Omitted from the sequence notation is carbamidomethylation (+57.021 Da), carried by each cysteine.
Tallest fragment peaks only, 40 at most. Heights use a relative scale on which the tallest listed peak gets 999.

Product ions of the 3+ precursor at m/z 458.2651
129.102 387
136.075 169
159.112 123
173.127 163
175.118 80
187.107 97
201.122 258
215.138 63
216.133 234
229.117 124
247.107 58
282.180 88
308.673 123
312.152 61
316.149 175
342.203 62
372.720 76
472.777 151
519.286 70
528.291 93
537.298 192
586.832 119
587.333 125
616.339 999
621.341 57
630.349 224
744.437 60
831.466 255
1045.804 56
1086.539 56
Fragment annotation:
- y1 +R, 175.118
- y5, 519.286
- y6 +P, 616.339
- y6^2, 308.673
- y7 +K, 744.437
- y7^2, 372.720
- y8 +S, 831.466
- y9^2 +L, 472.777
- y10^2 +E, 537.298
- y11^2 +V, 586.832
- y12^2 +S, 630.349
- b2 +LS, 201.122
- y10-H2O^2, 528.291
- y12-H2O^2, 621.341
- b3-H2O, 282.180
- a2, 173.127
- internal-SV-CO, 159.112
- internal-SV, 187.107
- internal-SK, 216.133
- internal-VE, 229.117
- internal-SVE, 316.149
- internal-VEL, 342.203
- y11^2 iso1, 587.333
Ranked matches:
1) LSVELSKPTATAR (very strong)
Formula: C59H105N17O20
Intensity explained: 82%
Cleavages seen: 9 of 12
Observed mass: 1371.773 Da

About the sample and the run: Digestion protease: trypsin. How were the spectra acquired? On Orbitrap Fusion Lumos, using HCD.